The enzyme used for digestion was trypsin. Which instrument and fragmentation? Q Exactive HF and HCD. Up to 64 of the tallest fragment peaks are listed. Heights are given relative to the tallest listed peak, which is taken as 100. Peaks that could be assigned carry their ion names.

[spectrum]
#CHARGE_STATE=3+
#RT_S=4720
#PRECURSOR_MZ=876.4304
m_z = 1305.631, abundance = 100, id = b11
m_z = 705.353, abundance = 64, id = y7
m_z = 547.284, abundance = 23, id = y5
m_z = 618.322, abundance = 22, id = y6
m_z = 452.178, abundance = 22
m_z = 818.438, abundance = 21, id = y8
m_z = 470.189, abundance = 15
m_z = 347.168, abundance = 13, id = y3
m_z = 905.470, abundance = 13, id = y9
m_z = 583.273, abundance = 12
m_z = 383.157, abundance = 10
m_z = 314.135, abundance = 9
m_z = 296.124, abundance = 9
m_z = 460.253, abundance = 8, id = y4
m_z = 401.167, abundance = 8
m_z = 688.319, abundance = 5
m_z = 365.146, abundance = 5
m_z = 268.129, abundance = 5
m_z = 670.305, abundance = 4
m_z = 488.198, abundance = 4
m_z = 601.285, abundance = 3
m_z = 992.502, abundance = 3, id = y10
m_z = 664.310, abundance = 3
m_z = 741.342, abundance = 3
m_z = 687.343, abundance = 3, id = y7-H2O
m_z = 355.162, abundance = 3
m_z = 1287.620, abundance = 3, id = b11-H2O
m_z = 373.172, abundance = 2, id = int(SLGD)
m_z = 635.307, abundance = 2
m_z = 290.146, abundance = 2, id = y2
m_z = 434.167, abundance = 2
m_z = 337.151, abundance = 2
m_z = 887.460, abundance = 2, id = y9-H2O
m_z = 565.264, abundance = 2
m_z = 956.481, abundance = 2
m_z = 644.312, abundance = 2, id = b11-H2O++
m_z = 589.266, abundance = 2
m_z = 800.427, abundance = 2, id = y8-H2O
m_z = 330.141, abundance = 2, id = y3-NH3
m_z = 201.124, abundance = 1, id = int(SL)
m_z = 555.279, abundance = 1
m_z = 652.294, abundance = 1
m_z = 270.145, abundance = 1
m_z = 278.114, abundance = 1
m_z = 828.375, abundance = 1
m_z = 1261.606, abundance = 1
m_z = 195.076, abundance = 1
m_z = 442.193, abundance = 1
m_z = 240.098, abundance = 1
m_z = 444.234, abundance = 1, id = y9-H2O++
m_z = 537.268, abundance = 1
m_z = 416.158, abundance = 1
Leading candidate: LLGTRC(cam)DIQM(ox)TQTTSSLSASLGDR
How sure: fairly high, 90%
Mods: carbamidomethylation on C6 and oxidation on M10
Chemical formula: C105H183N33O41S2
Monoisotopic mass: 2626.2691 Da
Explained intensity: 67%
Bonds covered: 10 of 23
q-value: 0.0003
Termini: one end was not made by the enzyme
Order not fixed by the main ion series: L1-T11, Q12-T14, D23-R24